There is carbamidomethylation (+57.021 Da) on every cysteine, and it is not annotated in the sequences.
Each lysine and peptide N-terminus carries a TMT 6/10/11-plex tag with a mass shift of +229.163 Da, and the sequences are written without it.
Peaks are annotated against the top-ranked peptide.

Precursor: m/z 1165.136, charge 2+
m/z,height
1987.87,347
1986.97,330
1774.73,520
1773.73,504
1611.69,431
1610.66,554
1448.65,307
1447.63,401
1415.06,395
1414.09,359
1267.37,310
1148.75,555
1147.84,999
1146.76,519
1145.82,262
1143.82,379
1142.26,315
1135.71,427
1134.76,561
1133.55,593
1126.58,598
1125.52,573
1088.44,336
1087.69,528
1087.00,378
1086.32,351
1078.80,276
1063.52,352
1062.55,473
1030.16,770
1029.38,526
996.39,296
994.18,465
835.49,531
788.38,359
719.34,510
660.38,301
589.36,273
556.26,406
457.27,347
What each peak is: 457.27 b(2) | 556.26 b(3) | 719.34 b(4) | 994.18 y(15)^2+ | 996.39 b(6) | 1062.55 y(7) | 1063.52 y(7) isotope | 1125.52 b(7) | 1133.55 y(8) | 1447.63 y(11) | 1448.65 y(11) isotope | 1610.66 y(12) | 1611.69 y(12) isotope | 1773.73 y(13) | 1774.73 y(13) isotope | 1986.97 y(15) | 1987.87 y(15) isotope
Best hit: INVYYNEAAGNKYVPR (confidence 99%)
Modified residues: only the fixed ones
Molecular formula: C101[13C]8H167N25[15N]2O29
Intensity explained: 42%
Bonds covered: 9 of 15
Source protein: Tubulin beta-2A chain (Tubb2a, Q7TMM9)
Order not shown by the fragments: G10-R16

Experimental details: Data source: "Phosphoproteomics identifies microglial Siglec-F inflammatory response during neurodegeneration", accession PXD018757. The sample originates from Mus musculus. The sample: method: TMT labelled, phosphopeptide enrichment, LC-MS/MS. Proteolysis was carried out with trypsin. Fragmentation by CID. The fragment scans are low resolution (about ±0.5 m/z).